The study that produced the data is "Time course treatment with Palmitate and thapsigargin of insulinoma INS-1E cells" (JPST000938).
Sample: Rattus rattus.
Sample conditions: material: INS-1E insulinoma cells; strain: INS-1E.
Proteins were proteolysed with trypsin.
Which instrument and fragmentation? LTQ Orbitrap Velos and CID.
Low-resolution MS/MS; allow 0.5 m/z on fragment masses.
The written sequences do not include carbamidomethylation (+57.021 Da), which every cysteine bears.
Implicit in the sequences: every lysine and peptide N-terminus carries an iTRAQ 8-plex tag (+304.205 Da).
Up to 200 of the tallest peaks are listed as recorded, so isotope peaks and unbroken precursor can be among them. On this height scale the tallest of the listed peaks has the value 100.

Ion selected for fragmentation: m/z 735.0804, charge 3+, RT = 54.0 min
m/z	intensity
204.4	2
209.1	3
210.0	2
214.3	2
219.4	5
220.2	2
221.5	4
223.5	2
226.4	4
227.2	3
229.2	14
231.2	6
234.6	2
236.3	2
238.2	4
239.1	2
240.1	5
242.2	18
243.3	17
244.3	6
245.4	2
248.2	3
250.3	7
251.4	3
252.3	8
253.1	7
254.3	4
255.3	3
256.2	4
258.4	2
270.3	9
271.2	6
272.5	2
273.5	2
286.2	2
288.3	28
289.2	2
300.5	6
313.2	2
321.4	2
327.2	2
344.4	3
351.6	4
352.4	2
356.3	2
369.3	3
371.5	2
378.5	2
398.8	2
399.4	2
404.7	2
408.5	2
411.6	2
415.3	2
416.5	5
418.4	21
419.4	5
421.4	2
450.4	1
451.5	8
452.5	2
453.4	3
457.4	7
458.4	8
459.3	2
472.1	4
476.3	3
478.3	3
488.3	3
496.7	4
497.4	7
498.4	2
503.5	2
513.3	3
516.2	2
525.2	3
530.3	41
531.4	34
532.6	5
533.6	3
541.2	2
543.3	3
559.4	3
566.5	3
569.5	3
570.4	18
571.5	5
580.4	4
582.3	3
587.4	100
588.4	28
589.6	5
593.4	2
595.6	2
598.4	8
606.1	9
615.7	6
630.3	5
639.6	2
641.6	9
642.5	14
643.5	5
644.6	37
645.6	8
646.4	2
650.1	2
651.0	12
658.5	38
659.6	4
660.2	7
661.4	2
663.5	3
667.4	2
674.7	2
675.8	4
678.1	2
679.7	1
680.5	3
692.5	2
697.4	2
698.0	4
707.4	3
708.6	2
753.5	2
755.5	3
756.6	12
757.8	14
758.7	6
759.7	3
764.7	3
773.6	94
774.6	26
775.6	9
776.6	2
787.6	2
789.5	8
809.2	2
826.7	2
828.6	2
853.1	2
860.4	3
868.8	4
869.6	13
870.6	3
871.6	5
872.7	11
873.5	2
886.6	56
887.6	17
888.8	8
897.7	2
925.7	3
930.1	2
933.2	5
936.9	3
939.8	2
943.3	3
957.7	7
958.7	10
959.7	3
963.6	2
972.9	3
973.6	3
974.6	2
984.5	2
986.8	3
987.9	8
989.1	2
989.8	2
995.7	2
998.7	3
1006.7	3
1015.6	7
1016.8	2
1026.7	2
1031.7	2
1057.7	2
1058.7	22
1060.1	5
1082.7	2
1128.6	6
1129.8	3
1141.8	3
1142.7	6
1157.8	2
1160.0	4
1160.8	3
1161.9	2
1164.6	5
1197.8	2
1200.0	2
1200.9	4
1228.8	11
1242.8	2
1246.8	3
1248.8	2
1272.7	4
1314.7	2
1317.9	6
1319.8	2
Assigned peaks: y2 +LR = 288.3, y3 +Q = 416.5, y4 +N = 530.3, y5 +G = 587.4, y6 +A = 658.5, y8 +LD = 886.6, b1 +L = 418.4, b3 +LI = 644.6, b4 +L = 757.8, b5 +D = 872.7, b7 +DA = 1058.7, b9 +TS = 1246.8, b10 +A = 1317.9, b16++ = 958.7, y2-H2O = 270.3, y5-NH3 = 570.4, y8-NH3 = 869.6, b9-H2O = 1228.8, y7 or b12++ = 773.6, b1 13C = 419.4, y5-NH3 13C = 571.5, y5 13C = 588.4, b3 13C = 645.6, b4 13C = 758.7, y8-NH3 13C = 870.6, b5 13C = 873.5, y8 13C = 887.6
Top candidate: LLILDDATSALDAGNQLR
Match confidence: confident, 99%
Lower-ranked matches: none
Mods: only the fixed ones | Chemical formula: C88[13C]7H163N26[15N]O32 | Mass error: +1.4 ppm | Intensity explained: 47% | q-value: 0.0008 | Measured neutral mass: 2202.219 Da